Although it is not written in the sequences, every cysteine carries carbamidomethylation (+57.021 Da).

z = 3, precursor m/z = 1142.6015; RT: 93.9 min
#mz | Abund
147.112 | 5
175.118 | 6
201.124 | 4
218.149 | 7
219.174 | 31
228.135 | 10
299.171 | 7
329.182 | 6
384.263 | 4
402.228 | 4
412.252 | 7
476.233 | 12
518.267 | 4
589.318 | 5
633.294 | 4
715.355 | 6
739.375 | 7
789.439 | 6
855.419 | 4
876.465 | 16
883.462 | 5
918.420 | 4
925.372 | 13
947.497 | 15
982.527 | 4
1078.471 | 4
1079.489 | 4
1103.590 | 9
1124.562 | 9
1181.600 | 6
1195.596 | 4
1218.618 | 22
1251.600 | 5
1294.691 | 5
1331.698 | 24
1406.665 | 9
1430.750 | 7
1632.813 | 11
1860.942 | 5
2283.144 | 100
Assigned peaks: 147.112 = y1; 218.149 = y2; 476.233 = y4; 589.318 = y5; 789.439 = y7; 876.465 = y8; 947.497 = y9; 1103.590 = y10; 1218.618 = y11; 1331.698 = y12; 1430.750 = y13; 1632.813 = y15; 228.135 = b3; 299.171 = b4; 412.252 = b5; 715.355 = b8; 883.462 = b10; 982.527 = b11; 1181.600 = b13; 1294.691 = b14; 201.124 = y2-NH3; 329.182 = y3-H2O
Best hit: GVAALTSDPAVQAIVLDTASDVLDK(+27.99)ASSLIEEAK, fairly confident
Elemental formula: C148H249N37O55 | Precursor mass error: +0.1 ppm | Matched intensity: 47% | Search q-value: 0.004 | Protein: Talin-1 (TLN1, Q9Y490) | Location: 1137-1170

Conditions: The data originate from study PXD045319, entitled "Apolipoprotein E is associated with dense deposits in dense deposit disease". Sample species: Homo sapiens. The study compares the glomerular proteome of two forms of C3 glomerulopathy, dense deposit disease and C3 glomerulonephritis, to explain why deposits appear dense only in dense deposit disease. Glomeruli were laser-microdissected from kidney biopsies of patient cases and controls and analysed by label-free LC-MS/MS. Conditions of this sample: material: laser-microdissected glomeruli (FFPE kidney biopsy); clinical group: dense deposit disease. Enzyme: trypsin.